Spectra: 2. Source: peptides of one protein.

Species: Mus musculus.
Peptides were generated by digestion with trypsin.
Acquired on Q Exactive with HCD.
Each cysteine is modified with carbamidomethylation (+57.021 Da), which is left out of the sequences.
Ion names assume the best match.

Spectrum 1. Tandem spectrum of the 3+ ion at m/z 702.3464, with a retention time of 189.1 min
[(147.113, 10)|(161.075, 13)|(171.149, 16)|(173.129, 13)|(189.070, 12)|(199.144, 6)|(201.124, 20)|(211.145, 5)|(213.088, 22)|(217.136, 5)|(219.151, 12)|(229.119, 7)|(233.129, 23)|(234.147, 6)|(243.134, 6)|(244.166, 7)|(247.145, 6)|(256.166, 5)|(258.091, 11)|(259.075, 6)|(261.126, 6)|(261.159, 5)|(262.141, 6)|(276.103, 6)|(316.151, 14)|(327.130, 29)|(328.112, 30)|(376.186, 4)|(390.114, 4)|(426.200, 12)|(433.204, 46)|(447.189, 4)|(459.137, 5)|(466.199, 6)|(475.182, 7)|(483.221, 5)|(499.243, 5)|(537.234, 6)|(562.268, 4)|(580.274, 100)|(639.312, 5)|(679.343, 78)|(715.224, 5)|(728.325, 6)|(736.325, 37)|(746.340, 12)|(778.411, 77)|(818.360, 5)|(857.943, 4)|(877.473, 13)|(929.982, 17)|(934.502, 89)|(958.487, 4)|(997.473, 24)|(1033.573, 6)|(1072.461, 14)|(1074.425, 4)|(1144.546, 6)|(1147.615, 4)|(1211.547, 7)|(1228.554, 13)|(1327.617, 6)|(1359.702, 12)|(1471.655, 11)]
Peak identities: y1 +K 147.113, y2 +D 262.141, y3 +N 376.186, y4 +G 433.204, y5 +F 580.274, y6 +V 679.343, y7 +V 778.411, y8 +V 877.473, y9 +G 934.502, y10 +V 1033.573, y11 +N 1147.615, y13 +PD 1359.702, b2 +GM 189.070, b3 +S 276.103, b7 746.340, b10 +PDN 1072.461, b12 +VG 1228.554, b13 +V 1327.617, y5-H2O 562.268, b3-H2O 258.091, b7-H2O 728.325, b12-NH3 1211.547, a2 161.075, internal VV-CO 171.149, internal SL-CO 173.129, internal VV 199.144, internal SL 201.124, internal PD 213.088, internal VF-CO 219.151, internal LN[Deamidated] 229.119, internal LE 243.134, internal VF 247.145, internal VGV 256.166, internal SLN[Deamidated] 316.151, internal PDN 327.130, internal PDNV 426.200, internal MSLN[Deamidated] 447.189, internal PDNVG 483.221
Candidate: GMSLN[Deamidated]LEPDNVGVVVFGNDK (probable)

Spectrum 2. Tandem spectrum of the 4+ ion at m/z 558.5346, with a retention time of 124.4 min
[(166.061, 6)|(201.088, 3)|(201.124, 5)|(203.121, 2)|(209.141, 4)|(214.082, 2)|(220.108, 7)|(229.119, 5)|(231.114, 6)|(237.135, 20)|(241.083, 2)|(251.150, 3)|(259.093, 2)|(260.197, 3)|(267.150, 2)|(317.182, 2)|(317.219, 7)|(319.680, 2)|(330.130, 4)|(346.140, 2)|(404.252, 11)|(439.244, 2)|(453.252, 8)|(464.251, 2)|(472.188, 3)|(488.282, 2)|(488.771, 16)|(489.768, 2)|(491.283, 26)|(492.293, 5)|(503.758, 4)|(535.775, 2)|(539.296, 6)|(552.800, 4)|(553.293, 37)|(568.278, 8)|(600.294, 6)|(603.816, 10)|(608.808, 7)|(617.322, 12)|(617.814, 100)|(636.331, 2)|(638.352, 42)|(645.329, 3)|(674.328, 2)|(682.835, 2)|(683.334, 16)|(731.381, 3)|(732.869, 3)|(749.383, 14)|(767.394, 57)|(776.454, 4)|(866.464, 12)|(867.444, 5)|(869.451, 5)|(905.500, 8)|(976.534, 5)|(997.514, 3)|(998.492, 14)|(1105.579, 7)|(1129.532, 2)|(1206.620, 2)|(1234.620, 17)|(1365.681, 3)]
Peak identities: y2 +LK 260.197, y3 +G 317.219, y4 +S 404.252, y5 +S 491.283, y6 +F 638.352, y6++ 319.680, y7 +E 767.394, y8 +V 866.464, b2 +VH 237.135, b7 776.454, b8 +Q[Deamidated] 905.500, b8++ 453.252, b9 +A 976.534, b9++ 488.771, b10 +E 1105.579, b10++ 553.293, b11 +E 1234.620, b11++ 617.814, b12++ +M 683.334, b13++ +V 732.869, y7-H2O 749.383, b11-H2O++ 608.808, b12-H2O++ 674.328, a2 209.141, a11 1206.620, internal Q[Deamidated]A 201.088, internal VQ[Deamidated]-CO 201.124, internal MV-CO 203.121, internal VQ[Deamidated] 229.119, internal MV 231.114, internal EE-H2O 241.083, internal EE 259.093, internal Q[Deamidated]AE 330.130
Candidate: VHGLRNVQ[Deamidated]AEEMVEFSSGLK (probable)

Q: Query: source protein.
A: ATP synthase F(1) complex subunit alpha, mitochondrial (Atp5f1a, Q03265).

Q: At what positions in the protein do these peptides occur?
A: VHGLRNVQAEEMVEFSSGLK (84-103), GMSLNLEPDNVGVVVFGNDK (104-123).

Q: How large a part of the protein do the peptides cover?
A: Residue count: 40 covered of 553 total (7%).